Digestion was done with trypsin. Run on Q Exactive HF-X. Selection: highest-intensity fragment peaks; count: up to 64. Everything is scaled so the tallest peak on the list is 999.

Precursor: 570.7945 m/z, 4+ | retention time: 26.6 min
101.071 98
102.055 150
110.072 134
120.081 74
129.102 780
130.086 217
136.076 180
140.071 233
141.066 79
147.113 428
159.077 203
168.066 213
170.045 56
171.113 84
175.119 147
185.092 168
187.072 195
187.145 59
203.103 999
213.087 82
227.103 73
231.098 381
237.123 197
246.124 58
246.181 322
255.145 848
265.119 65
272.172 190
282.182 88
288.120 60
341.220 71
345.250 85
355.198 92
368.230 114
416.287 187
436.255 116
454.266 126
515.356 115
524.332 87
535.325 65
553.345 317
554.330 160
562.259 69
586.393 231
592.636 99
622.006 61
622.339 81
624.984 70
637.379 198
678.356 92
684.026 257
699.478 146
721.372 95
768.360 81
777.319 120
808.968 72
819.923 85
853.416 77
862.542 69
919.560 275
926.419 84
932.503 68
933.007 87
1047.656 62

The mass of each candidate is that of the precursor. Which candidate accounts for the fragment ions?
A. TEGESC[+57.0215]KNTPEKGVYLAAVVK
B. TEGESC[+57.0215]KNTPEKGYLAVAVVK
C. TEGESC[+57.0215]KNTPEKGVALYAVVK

Selected: B, TEGESC[+57.0215]KNTPEKGYLAVAVVK. Matched ions (b and y): 15 for A, 18 for B and 15 for C.

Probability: 0.99
Identified fragments: {"102.055": "imm E", "129.102": "y1-H2O", "130.086": "y1-NH3", "136.076": "imm Y", "147.113": "y1", "159.077": "internal EG-CO", "171.113": "internal AV", "187.072": "internal EG", "203.103": "a2", "213.087": "b2-H2O", "227.103": "internal PE", "231.098": "b2", "246.181": "y2", "288.120": "b3", "341.220": "internal AVAV", "345.250": "y3", "355.198": "internal PEK", "416.287": "y4", "515.356": "y5", "524.332": "y10²⁺", "586.393": "y6", "622.006": "y17³⁺", "622.339": "y17³⁺+i", "637.379": "y12²⁺", "684.026": "y19³⁺", "699.478": "y7", "808.968": "y15²⁺", "862.542": "y8", "919.560": "y9", "932.503": "y17²⁺", "933.007": "y17²⁺+i", "1047.656": "y10"}